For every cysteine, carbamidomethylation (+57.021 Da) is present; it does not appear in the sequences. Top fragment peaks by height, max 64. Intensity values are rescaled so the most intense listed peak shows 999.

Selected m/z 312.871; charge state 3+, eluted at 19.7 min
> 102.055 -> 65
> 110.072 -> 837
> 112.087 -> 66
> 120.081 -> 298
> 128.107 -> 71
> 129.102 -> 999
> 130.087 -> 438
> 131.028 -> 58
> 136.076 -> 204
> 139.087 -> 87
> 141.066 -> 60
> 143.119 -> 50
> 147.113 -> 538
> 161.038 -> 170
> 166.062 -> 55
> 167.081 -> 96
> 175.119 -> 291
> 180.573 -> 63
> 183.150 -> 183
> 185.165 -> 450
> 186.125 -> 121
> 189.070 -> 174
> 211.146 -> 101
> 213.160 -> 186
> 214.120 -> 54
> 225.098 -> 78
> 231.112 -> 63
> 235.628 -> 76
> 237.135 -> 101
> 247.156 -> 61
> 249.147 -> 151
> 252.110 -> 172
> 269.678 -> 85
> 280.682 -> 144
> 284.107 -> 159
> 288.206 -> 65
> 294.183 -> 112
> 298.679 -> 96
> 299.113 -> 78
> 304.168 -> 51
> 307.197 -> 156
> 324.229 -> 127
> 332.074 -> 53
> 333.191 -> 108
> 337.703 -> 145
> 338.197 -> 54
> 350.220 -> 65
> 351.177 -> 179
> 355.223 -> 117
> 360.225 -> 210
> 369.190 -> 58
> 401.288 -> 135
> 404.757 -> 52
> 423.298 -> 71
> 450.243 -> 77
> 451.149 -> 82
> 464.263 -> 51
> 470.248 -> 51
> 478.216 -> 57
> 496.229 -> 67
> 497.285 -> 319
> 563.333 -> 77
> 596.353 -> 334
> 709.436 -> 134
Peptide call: KVLVHNVK (confidence 0.99)
Bonds covered: 6 of 7
Matched peaks: 110.072 = Imm-H, 129.102 = y1-H2O, 130.087 = y1-NH3, 147.113 = y1, 211.146 = b2-NH3, 249.147 = y4(2+), 280.682 = b5-NH3(2+), 298.679 = y5(2+), 307.197 = precursor-NH3(3+), 324.229 = b3-NH3, 337.703 = b6-NH3(2+), 350.220 = internal-LVH, 351.177 = internal-VHN, 355.223 = y6(2+), 360.225 = y3, 404.757 = y7(2+), 423.298 = b4-NH3, 464.263 = internal-LVHN, 497.285 = y4, 596.353 = y5, 709.436 = y6

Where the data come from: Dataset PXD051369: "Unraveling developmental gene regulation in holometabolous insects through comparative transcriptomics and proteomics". organism=Bombyx mori. Conditions of this sample: material: whole animal; time: pupa, day 3 post-pupation; stage: pupa. Proteins were cut into peptides with trypsin. Fragment spectra were generated by HCD and measured on Orbitrap Exploris 480.